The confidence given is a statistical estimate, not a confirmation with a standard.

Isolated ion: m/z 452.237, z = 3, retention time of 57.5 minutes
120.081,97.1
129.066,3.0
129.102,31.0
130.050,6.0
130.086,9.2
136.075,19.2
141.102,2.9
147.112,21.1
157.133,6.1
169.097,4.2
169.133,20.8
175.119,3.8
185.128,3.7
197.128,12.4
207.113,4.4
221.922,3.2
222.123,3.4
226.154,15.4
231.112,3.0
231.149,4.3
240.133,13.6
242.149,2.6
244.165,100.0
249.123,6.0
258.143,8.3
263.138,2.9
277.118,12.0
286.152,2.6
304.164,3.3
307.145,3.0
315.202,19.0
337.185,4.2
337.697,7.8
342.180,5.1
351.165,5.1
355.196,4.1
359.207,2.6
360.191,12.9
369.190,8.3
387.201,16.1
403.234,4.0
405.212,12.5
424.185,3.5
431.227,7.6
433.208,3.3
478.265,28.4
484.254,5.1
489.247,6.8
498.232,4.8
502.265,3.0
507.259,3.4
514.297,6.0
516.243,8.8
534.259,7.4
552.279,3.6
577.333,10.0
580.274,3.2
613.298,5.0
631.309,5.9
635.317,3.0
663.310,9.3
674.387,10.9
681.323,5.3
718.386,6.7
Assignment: EKFEFPVYAPK 99%
Chemical formula: C67H95N13O17 | Bond coverage: 9 of 10 | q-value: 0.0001 | Measured neutral mass: 1353.689 Da
Fragment annotation: F immonium = 120.081; y1-H2O = 129.102; y1-NH3 = 130.086; Y immonium = 136.075; int AP-CO = 141.102; y1 = 147.112; int AP = 169.097; int PV-CO = 169.133; int PV = 197.128; y2-H2O = 226.154; b2-H2O = 240.133; y2 = 244.165; int FE-CO = 249.123; b2 = 258.143; int VY = 263.138; int FE = 277.118; y3 = 315.202; y6^2 = 337.697; int PVY = 360.191; b3-H2O = 387.201; b3 = 405.212; int FEF = 424.185; int PVYA = 431.227; y4 = 478.265; int FPVY = 507.259; b4-H2O = 516.243; b4 = 534.259; int KFEF = 552.279; y5 = 577.333; b5-H2O = 663.310; y6 = 674.387; b5 = 681.323

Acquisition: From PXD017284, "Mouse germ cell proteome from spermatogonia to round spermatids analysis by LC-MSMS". Taxon: Mus musculus. Cleavage enzyme: trypsin. The fragmentation method was HCD, and the measurements were made on Q Exactive HF.